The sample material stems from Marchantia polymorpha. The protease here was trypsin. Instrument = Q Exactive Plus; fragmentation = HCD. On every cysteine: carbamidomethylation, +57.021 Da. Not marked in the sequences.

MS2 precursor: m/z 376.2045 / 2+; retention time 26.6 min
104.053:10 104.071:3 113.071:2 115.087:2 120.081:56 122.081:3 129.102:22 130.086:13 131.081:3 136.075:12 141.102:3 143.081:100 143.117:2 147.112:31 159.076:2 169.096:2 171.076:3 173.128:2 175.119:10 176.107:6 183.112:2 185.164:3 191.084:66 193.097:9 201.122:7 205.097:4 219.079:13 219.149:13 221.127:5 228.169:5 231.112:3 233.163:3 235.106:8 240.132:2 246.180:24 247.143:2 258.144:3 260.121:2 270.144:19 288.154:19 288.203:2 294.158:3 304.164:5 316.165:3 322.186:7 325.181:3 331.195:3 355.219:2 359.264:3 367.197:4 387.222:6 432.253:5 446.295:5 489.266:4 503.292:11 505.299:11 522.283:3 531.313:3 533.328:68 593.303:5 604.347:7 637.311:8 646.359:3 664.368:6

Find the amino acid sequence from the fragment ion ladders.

Given a precursor m/z of 376.2045 and a charge of 2+, the neutral mass equals 750.394 Da.

Take water plus a proton (19.018) as the start and read the y series from the C-terminus:
y1 147.112: +128.094 = K
y2 246.180: +99.068 = V
y3 359.264: +113.084 = L/I
y4 446.295: +87.031 = S
y5 533.328: +87.033 = S
y6 664.368: +131.040 = M
From the end of the y ladder to the whole peptide (MH+): 87.03 = S

The matched sequence, SMSSIVK, has a theoretical mass of 750.395 Da. These steps cannot tell L from I.

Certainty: confident, 99%
Interpreted peaks:
147.112: y1
246.180: y2
359.264: y3
446.295: y4
533.328: y5
664.368: y6
219.079: b2
129.102: y1-H2O
130.086: y1-NH3
228.169: y2-H2O
646.359: y6-H2O
191.084: a2
367.197: precursor-H2O++
270.144: internal SSI-H2O
288.154: internal SSI
387.222: internal SSIV
104.053: immonium M